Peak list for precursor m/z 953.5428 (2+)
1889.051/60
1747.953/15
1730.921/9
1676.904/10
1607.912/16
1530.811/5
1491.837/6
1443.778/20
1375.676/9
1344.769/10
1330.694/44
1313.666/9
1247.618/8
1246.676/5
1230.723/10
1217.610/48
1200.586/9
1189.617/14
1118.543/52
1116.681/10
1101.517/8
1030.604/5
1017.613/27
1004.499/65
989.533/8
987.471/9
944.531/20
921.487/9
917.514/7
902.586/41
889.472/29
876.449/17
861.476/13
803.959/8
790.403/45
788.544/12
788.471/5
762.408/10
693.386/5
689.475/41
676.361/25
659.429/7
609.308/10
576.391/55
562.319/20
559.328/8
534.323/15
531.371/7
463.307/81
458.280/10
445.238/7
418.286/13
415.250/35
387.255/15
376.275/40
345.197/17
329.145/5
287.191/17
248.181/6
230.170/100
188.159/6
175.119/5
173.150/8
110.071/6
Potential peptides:
- [+229.1629]-GQFNNVDNVIISK[+229.1629]: 0.99
Modified residues: a TMT 6/10/11-plex tag on the N-terminus and a TMT 6/10/11-plex tag on K13
Elemental formula: C79[13C]8H142N20[15N]2O25
Calculated monoisotopic mass: 1905.0726 Da
Mass error: -0.8 ppm
Explained intensity: 76%
Bonds covered: 12 of 12
Fragment assignments:
230.17	whole tag
287.19	b1
329.15	int NVD
376.28	y1
387.26	a2
415.25	b2
463.31	y2
534.32	a3
562.32	b3
576.39	y3
676.36	b4
689.48	y4
762.41	a5
788.54	y5
790.40	b5
861.48	a6
889.47	b6
902.59	y6
944.53	parent-H2O++
987.47	b7-NH3
1004.50	b7
1017.61	y7
1101.52	b8-NH3
1116.68	y8
1118.54	b8
1189.62	a9
1200.59	b9-NH3
1217.61	b9
1230.72	y9
1313.67	b10-NH3
1330.69	b10
1344.77	y10
1443.78	b11
1491.84	y11
1530.81	b12

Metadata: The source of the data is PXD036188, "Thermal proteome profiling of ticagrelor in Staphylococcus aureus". Species: Staphylococcus aureus. The sample: tmt mix: ticagrelor doses and temperatures (2D thermal proteome profiling). Digestion was done with trypsin. The mass spectrometer was Q Exactive.